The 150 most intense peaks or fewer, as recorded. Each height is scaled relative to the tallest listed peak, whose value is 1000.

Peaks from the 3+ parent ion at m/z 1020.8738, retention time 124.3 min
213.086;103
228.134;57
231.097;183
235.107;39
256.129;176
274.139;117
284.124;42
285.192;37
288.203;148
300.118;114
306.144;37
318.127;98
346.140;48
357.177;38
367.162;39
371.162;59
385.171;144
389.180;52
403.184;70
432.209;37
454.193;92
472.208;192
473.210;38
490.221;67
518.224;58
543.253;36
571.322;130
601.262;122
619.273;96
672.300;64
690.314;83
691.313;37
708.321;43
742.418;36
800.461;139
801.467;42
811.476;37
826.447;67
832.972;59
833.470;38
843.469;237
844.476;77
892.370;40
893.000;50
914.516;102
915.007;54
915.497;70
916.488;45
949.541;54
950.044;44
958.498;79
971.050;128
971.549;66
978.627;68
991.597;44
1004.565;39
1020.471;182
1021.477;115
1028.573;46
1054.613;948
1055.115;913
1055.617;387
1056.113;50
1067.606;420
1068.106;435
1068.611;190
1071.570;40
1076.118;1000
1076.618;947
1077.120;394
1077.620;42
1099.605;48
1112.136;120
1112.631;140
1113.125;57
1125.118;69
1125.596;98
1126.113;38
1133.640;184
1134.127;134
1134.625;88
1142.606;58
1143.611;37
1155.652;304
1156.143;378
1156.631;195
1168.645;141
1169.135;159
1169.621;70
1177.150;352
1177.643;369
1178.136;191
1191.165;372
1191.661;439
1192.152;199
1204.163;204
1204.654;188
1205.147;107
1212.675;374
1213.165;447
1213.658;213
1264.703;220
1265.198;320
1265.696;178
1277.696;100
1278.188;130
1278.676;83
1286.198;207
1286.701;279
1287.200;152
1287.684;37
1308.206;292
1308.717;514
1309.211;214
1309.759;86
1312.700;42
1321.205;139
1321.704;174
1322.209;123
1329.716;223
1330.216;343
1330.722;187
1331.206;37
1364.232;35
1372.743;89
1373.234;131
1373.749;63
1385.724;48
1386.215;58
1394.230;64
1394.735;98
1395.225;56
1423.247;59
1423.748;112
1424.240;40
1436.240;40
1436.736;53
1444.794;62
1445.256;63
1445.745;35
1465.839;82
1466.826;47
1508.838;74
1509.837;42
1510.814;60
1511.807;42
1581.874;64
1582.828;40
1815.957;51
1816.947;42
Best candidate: TATESFASDPILYRPVAVALDTK[Carbamyl]GPEIR
Match probability: 70%
Lower-ranked matches: something unlisted (prob. 30%)
Measured neutral mass: 3059.600 Da
Interpreted peaks: 288.203 y2 | 571.322 y5 | 742.418 y6 | 843.469 y7 | 958.498 y8 | 1071.570 y9 | 1142.606 y10 | 1312.700 y12 | 1508.838 y14 | 832.972 y15(2+) | 914.516 y16(2+) | 971.050 y17(2+) | 1076.118 y19(2+) | 1133.640 y20(2+) | 1177.150 y21(2+) | 1212.675 y22(2+) | 1286.198 y23(2+) | 1329.716 y24(2+) | 1394.230 y25(2+) | 274.139 b3 | 403.184 b4 | 490.221 b5 | 708.321 b7 | 826.447 y7-17 | 1125.596 y10-17 | 1067.606 y19-17(2+) | 1125.118 y20-17(2+) | 1168.645 y21-17(2+) | 1204.163 y22-17(2+) | 1277.696 y23-17(2+) | 1321.205 y24-17(2+) | 1385.724 y25-17(2+) | 1436.240 y26-17(2+) | 256.129 b3-18 | 385.171 b4-18 | 472.208 b5-18 | 619.273 b6-18 | 690.314 b7-18 | 892.370 b9-18 | 213.086 int(DP) | 231.097 int(TE) | 235.107 int(SF) | 284.124 int(GPE) | 300.118 int(SDP) | 306.144 int(SFA) | 318.127 int(TES) | 473.210 b5-18 iso1 | 691.313 b7-18 iso1 | 833.470 y15(2+) iso1 | 844.476 y7 iso1 | 971.549 y17(2+) iso1 | 1068.106 y19-17(2+) iso1 | 1068.611 y19-17(2+) iso2 | 1076.618 y19(2+) iso1 | 1077.120 y19(2+) iso2 | 1077.620 y19(2+) iso3 | 1143.611 y10 iso1 | 1177.643 y21(2+) iso1 | 1178.136 y21(2+) iso2 | 1278.188 y23-17(2+) iso1 | 1286.701 y23(2+) iso1 | 1287.200 y23(2+) iso2 | 1321.704 y24-17(2+) iso1 | 1322.209 y24-17(2+) iso2 | 1330.216 y24(2+) iso1 | 1330.722 y24(2+) iso2 | 1386.215 y25-17(2+) iso1 | 1394.735 y25(2+) iso1 | 1395.225 y25(2+) iso2 | 1436.736 y26-17(2+) iso1 | 1509.837 y14 iso1

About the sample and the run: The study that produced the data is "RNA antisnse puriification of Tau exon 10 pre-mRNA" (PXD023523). Organism of origin: Homo sapiens. Experimental condition: strain: SH-SY5Y; material: cells; genotype: stably expressing Tau minigene; treatment: Tau minigene pre-mRNA probe pull-down; extract: RNA antisense purification after UV crosslinking. Proteolytic enzyme: trypsin. Fragmentation was carried out by HCD, with Q Exactive HF as the instrument.